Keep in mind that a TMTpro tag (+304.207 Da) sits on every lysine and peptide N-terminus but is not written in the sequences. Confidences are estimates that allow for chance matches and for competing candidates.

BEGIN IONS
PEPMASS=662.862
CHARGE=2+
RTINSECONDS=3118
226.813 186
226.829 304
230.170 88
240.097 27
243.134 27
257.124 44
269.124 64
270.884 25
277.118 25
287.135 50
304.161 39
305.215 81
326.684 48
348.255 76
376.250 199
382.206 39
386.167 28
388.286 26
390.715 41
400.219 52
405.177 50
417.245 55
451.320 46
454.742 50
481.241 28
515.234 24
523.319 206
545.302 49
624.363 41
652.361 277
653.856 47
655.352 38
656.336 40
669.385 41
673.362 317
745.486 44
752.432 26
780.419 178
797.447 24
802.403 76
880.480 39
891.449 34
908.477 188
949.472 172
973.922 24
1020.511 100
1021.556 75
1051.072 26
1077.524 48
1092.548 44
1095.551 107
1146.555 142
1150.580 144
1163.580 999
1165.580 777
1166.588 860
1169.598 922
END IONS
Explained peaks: 673.362: y5; 652.361: b3; 523.319: b2; 376.250: b1; 908.477: b5; 780.419: b4; 949.472: y7; 305.215: whole tag; 802.403: y6; 348.255: a1; 1021.556: b6; 417.245: y3; 400.219: y3-NH3; 405.177: int. FEQ; 287.135: y2-NH3; 545.302: y4; 653.856: p-H2O 2+; 624.363: a3; 656.336: y5-NH3; 880.480: a5; 304.161: y2; 655.352: y5-H2O; 891.449: b5-NH3; 386.167: int. EQQ
Call: AFEQQLER
Match confidence: high, 99%
Other contenders: -
Modified residues: only the fixed ones; Molecular formula: C52[13C]7H94N14[15N]2O18; Bond coverage: 6 of 7; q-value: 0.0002; Observed mass: 1323.709 Da

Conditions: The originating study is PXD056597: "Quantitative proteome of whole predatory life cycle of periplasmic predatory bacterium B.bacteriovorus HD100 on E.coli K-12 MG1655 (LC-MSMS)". The sample was prepared from Bdellovibrio bacteriovorus HD100. enzyme=trypsin. The instrument in this experiment was Orbitrap Fusion Lumos.